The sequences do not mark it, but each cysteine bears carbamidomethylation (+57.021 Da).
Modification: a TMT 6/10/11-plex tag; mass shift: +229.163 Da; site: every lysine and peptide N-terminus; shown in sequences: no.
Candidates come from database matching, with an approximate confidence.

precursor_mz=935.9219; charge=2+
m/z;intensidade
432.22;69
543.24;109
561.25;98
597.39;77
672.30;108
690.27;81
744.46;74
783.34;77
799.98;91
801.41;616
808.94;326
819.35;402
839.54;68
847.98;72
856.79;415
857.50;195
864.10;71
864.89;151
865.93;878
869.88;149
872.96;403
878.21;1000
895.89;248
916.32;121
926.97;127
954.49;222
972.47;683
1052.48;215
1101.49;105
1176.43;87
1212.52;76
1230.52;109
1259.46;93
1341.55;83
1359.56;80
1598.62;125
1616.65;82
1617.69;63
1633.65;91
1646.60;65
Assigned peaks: 432.22 y3+ | 543.24 y4-H2O+ | 561.25 y4+ | 597.39 b3-H3PO4+ | 672.30 y5-H2O+ | 690.27 y5+ | 799.98 b11-H3PO4++ | 819.35 y6+ | 839.54 b5-H3PO4+ | 916.32 y7-H2O+ | 926.97 prec-H2O++ | 954.49 b6-H3PO4+ | 1052.48 b6+ | 1176.43 y9+ | 1212.52 b8-H3PO4+ | 1259.46 y10-H3PO4+ | 1341.55 b9-H3PO4+ | 1598.62 b11-H3PO4+
Plausible peptides:
1. QRT[Phospho]LEDEEEQER [very high, 99%]
Modified residues: phosphorylation on T3
Molecular formula: C69[13C]4H121N21[15N]O33P
Monoisotopic mass: 1869.8309 Da
Bonds covered: 5 of 11
Organism: Homo sapiens
Observed mass: 1869.829 Da

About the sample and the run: This one is from Homo sapiens. MS used: Orbitrap Fusion. Fragment masses are of low resolution, good to about 0.5 m/z.